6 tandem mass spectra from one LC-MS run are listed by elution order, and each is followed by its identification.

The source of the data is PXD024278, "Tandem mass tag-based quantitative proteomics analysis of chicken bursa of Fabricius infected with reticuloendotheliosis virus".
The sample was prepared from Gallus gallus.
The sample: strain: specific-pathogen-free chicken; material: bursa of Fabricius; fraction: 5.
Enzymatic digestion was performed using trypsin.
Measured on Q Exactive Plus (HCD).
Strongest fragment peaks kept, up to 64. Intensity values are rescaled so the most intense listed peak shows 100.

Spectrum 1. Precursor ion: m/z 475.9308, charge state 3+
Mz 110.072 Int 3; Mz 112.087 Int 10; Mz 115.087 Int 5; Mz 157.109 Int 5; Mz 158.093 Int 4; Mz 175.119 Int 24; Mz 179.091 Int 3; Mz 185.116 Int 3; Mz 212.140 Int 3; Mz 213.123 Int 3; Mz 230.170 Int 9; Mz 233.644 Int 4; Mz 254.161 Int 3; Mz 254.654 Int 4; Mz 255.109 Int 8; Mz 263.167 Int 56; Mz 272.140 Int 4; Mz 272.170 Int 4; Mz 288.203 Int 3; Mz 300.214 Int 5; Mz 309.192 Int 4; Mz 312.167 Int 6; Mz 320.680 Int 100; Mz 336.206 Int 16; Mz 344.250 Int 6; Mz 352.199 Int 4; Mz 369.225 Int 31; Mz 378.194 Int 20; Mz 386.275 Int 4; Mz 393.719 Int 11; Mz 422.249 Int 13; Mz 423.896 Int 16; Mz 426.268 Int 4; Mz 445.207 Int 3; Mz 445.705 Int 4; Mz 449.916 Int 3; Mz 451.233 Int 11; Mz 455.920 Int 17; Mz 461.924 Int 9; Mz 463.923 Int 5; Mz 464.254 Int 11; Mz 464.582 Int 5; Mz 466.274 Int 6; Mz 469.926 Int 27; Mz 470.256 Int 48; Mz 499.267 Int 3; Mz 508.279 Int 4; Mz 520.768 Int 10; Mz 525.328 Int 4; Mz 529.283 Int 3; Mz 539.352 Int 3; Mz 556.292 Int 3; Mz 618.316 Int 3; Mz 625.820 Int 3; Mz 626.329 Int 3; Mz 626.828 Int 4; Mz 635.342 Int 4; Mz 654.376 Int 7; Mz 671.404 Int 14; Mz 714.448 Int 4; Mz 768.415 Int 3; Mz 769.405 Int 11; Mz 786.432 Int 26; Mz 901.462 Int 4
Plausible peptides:
1. [+229.1629]-RGLDDDRPPR [almost certain]
Formula: C56[13C]4H101N20[15N]O19 | Backbone bonds with an ion: 7 of 9 | Observed mass: 1424.771 Da
Fragment ions: immonium R-NH3 at 112.087, y1-H2O at 157.109, y1-NH3 at 158.093, y1 at 175.119, y3++ at 185.116, cleaved tag at 230.170, y2-H2O at 254.161, y4-NH3++ at 254.654, y4++ at 263.167, y2 at 272.170, y5-NH3++ at 312.167, y5++ at 320.680, b4++ at 336.206, y3-NH3 at 352.199, y3 at 369.225, y6++ at 378.194, b1 at 386.275, b5++ at 393.719, b2-NH3 at 426.268, b6++ at 451.233, prec-H2O+++ at 469.926, prec-NH3+++ at 470.256, y4 at 525.328, b7++ at 529.283, b3-NH3 at 539.352, b4-NH3 at 654.376, b4 at 671.404, b5-H2O at 768.415, b5-NH3 at 769.405, b5 at 786.432, b6 at 901.462

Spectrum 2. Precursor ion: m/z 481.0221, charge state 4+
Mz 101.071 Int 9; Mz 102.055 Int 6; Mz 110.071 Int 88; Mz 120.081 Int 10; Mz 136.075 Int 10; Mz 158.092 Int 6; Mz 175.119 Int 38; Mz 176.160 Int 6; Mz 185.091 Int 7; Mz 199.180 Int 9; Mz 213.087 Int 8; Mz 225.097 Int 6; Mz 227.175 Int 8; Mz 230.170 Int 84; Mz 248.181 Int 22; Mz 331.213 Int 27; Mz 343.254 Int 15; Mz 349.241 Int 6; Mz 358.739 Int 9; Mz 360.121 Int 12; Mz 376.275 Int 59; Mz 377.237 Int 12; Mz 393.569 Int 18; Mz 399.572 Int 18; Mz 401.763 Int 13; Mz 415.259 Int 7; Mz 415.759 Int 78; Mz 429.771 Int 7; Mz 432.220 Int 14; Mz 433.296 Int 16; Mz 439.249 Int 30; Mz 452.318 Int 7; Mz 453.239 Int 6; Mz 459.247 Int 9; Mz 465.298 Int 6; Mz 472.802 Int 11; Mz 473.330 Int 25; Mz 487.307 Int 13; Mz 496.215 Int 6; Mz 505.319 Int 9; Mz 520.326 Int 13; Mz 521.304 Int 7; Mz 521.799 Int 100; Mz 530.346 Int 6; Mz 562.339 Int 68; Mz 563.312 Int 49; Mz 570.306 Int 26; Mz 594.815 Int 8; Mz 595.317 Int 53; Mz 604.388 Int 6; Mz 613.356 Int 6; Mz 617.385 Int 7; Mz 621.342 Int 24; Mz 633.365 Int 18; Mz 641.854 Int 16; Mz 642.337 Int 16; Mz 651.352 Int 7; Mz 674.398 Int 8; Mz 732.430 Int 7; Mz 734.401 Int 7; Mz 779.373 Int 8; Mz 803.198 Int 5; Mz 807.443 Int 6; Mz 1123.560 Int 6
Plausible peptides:
1. [+229.1629]-EK[+229.1629]NPDM[+15.9949]VAGEK[+229.1629] [almost certain]
Formula: C74[13C]12H144N17[15N]3O26S | Backbone bonds with an ion: 7 of 10 | Observed mass: 1920.059 Da
Fragment ions: immonium E at 102.055, cleaved tag at 230.170, b2++ at 358.739, int. PDM[+15.9949] at 360.121, y1 at 376.275, b3++ at 415.759, y2-H2O at 487.307, y2 at 505.319, b5++ at 521.799, y3 at 562.339, b6++ at 595.317

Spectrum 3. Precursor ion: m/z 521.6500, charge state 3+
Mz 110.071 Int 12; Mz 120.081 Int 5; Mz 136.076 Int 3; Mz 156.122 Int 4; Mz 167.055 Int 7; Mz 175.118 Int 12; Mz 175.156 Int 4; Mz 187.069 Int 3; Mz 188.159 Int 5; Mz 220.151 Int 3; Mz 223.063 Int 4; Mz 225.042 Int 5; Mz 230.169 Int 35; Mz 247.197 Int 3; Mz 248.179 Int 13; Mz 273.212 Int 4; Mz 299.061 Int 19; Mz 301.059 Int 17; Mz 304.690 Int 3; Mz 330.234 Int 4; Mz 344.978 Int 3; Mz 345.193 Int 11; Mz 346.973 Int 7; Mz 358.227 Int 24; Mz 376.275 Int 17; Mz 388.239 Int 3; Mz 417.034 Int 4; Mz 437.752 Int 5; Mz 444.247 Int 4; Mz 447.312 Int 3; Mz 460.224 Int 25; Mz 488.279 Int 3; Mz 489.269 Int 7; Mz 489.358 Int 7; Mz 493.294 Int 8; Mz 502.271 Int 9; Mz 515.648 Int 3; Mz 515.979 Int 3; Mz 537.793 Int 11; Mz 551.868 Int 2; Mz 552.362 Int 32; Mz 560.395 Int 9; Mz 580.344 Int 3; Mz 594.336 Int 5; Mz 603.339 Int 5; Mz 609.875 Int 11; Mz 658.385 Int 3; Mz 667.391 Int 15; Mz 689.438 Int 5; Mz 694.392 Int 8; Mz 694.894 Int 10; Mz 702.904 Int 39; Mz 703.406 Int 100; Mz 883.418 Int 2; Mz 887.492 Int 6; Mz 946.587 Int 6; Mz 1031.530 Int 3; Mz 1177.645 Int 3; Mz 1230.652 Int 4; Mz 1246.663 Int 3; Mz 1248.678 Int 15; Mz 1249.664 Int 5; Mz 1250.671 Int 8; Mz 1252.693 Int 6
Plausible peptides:
1. [+229.1629]-DDGK[+229.1629]EALK[+229.1629] [almost certain]
Formula: C60[13C]12H122N13[15N]3O21 | Backbone bonds with an ion: 6 of 7 | Observed mass: 1561.928 Da
Fragment ions: cleaved tag at 230.169, b1 at 345.193, y1 at 376.275, b4++ at 437.752, b2 at 460.224, y2 at 489.358, b5++ at 502.271, prec-H2O+++ at 515.648, prec-H2O+++ M+1 at 515.979, b6++ at 537.793, y6++ at 552.362, y3 at 560.395, b7++ at 594.336, y7++ at 609.875, y4 at 689.438

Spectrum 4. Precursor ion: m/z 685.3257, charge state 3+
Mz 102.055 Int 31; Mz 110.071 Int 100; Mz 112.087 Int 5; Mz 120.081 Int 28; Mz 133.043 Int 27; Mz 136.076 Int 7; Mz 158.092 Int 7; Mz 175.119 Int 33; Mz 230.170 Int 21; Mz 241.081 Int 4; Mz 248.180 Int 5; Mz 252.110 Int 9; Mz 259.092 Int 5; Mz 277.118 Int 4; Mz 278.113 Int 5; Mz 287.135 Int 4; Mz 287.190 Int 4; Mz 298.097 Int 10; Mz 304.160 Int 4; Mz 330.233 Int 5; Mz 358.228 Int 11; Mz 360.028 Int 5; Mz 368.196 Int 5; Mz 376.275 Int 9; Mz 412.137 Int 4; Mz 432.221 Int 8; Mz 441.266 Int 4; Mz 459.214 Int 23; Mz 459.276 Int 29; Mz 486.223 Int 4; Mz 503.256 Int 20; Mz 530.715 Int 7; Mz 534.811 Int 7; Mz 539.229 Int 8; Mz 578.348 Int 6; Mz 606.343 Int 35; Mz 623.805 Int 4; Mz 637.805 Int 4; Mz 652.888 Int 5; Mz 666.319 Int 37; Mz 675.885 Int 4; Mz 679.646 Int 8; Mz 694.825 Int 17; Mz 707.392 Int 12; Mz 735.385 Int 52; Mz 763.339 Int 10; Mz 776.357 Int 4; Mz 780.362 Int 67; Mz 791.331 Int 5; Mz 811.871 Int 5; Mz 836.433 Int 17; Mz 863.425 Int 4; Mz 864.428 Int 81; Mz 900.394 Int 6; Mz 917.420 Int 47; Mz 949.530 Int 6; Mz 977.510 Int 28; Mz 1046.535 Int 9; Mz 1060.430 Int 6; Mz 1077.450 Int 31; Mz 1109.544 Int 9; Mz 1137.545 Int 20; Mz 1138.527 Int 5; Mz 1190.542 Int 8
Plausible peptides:
1. [+229.1629]-GATFEELC[+57.0215]HNYAQER [almost certain]
Formula: C85[13C]4H133N24[15N]O29S | Backbone bonds with an ion: 14 of 14 | Observed mass: 2052.955 Da
Fragment ions: immonium E at 102.055, immonium H at 110.071, immonium R-NH3 at 112.087, immonium F at 120.081, immonium C(cam) at 133.043, immonium Y at 136.076, y1-NH3 at 158.092, y1 at 175.119, cleaved tag at 230.170, int. EE-H2O at 241.081, int. HN at 252.110, int. EE at 259.092, int. FE at 277.118, int. NY at 278.113, y2-NH3 at 287.135, b1 at 287.190, int. C[+57.0215]H at 298.097, y2 at 304.160, a2 at 330.233, b2 at 358.228, int. C[+57.0215]HN at 412.137, y3 at 432.221, b3-H2O at 441.266, y7++ at 459.214, b3 at 459.276, y4 at 503.256, y8-NH3++ at 530.715, y8++ at 539.229, a4 at 578.348, b4 at 606.343, b9++ at 637.805, y5 at 666.319, prec-NH3+++ at 679.646, b10++ at 694.825, a5 at 707.392, b5 at 735.385, y6-NH3 at 763.339, b11++ at 776.357, y6 at 780.362, b12++ at 811.871, a6 at 836.433, b6 at 864.428, y7-NH3 at 900.394, y7 at 917.420, b7 at 977.510, y8-NH3 at 1060.430, y8 at 1077.450, a8 at 1109.544, b8 at 1137.545, y9 at 1190.542

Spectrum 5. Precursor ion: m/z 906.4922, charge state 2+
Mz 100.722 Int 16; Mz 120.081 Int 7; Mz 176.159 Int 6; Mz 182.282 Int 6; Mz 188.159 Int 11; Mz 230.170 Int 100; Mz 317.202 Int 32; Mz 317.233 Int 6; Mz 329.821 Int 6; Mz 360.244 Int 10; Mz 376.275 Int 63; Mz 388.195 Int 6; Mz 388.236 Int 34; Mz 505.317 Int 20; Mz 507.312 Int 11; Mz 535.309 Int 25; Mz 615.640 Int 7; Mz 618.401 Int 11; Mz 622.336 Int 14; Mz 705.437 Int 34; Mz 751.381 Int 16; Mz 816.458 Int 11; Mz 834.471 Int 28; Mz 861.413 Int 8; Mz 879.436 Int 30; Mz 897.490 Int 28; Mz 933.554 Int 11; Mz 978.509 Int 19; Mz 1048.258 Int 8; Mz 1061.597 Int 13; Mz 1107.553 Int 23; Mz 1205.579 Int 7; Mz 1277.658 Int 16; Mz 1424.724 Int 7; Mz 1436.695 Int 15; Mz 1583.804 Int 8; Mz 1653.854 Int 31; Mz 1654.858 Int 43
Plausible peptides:
1. [+229.1629]-SAFSEQVESLEK[+229.1629] [almost certain]
Formula: C74[13C]8H132N16[15N]2O27 | Backbone bonds with an ion: 11 of 11 | Observed mass: 1810.970 Da
Fragment ions: immonium F at 120.081, cleaved tag at 230.170, b1 at 317.202, a2 at 360.244, y1 at 376.275, b2 at 388.236, y2 at 505.317, a3 at 507.312, b3 at 535.309, y3 at 618.401, b4 at 622.336, y4 at 705.437, b5 at 751.381, y5-H2O at 816.458, y5 at 834.471, b6 at 879.436, prec-H2O++ at 897.490, y6 at 933.554, b7 at 978.509, y7 at 1061.597, b8 at 1107.553, y9 at 1277.658, y10 at 1424.724, b11 at 1436.695

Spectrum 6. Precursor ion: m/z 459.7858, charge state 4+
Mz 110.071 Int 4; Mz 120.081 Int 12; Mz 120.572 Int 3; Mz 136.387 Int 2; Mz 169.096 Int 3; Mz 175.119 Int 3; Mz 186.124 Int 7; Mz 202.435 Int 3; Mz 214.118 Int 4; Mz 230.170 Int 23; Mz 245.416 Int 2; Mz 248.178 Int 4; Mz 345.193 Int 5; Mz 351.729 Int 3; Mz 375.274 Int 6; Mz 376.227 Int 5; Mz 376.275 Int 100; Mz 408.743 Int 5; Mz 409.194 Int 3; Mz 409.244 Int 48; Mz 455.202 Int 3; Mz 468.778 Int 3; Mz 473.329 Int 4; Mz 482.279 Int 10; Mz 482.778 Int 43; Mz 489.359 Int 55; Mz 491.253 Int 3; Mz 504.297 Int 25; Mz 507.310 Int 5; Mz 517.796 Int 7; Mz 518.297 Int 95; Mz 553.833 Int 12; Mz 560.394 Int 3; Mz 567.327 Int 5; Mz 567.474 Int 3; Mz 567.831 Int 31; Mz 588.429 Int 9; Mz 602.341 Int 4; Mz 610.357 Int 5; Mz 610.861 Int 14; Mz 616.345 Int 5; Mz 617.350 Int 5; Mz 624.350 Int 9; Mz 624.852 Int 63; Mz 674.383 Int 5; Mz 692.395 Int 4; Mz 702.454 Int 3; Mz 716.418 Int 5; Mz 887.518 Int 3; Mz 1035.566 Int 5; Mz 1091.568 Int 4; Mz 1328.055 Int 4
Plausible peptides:
1. [+229.1629]-DK[+229.1629]DFAVNVIK[+229.1629] [almost certain]
Formula: C76[13C]12H145N16[15N]3O22 | Backbone bonds with an ion: 9 of 9 | Observed mass: 1835.114 Da
Fragment ions: immonium F at 120.081, int. VN-CO at 186.124, int. VN at 214.118, cleaved tag at 230.170, b1 at 345.193, b2++ at 351.729, y1 at 376.275, b3++ at 409.244, b4++ at 482.778, y2 at 489.359, b5++ at 518.297, b6++ at 567.831, y3 at 588.429, b7-NH3++ at 616.345, b7++ at 624.852, b8++ at 674.383, b2 at 702.454